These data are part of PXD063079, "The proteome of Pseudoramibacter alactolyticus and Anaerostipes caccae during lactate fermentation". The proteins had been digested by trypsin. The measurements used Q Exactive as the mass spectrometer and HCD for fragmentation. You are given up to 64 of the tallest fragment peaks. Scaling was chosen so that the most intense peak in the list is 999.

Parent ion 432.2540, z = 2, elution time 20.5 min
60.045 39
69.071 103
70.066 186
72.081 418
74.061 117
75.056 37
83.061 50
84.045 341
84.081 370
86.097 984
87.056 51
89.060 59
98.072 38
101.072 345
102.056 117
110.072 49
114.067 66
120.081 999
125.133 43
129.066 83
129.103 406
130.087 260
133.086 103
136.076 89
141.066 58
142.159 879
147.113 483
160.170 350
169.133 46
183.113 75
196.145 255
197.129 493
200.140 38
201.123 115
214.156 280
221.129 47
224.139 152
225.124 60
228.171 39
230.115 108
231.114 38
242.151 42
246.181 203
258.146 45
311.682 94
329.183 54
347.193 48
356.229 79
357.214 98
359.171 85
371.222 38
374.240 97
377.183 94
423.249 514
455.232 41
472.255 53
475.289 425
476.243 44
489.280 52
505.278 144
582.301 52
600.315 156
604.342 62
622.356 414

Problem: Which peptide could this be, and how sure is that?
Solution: QLFTQVK (0.99)

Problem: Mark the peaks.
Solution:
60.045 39 ?
69.071 103 ?
70.066 186 ?
72.081 418 Imm-V
74.061 117 Imm-T
75.056 37 ?
83.061 50 ?
84.045 341 Imm-Q-NH3
84.081 370 Imm-K-NH3
86.097 984 Imm-L/I
87.056 51 ?
89.060 59 ?
98.072 38 ?
101.072 345 a(1)
102.056 117 ?
110.072 49 ?
114.067 66 ?
120.081 999 Imm-F
125.133 43 ?
129.066 83 ?
129.103 406 y(1)-H2O
130.087 260 y(1)-NH3
133.086 103 ?
136.076 89 ?
141.066 58 ?
142.159 879 ?
147.113 483 y(1)
160.170 350 ?
169.133 46 ?
183.113 75 ?
196.145 255 ?
197.129 493 ?
200.140 38 ?
201.123 115 ?
214.156 280 a(2)
221.129 47 ?
224.139 152 b(2)-H2O
225.124 60 b(2)-NH3
228.171 39 y(2)-H2O
230.115 108 int TQ
231.114 38 ?
242.151 42 b(2)
246.181 203 y(2)
258.146 45 ?
311.682 94 y(5)(2+)
329.183 54 int TQV
347.193 48 ?
356.229 79 y(3)-H2O
357.214 98 y(3)-NH3
359.171 85 int FTQ-H2O
371.222 38 ?
374.240 97 y(3)
377.183 94 int FTQ
423.249 514 precursor-H2O(2+)
455.232 41 ?
472.255 53 b(4)-H2O
475.289 425 y(4)
476.243 44 ?
489.280 52 ?
505.278 144 ?
582.301 52 ?
600.315 156 b(5)-H2O
604.342 62 y(5)-H2O
622.356 414 y(5)

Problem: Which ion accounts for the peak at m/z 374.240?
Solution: m/z 374.240 = y(3); the last 3 residues (QVK), charge 1+.

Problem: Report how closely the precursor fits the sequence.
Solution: Referenced to the computed m/z of 432.2529, the error is +2.5 ppm.

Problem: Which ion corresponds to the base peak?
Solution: m/z 120.081, ion Imm-F, the immonium ion of phenylalanine.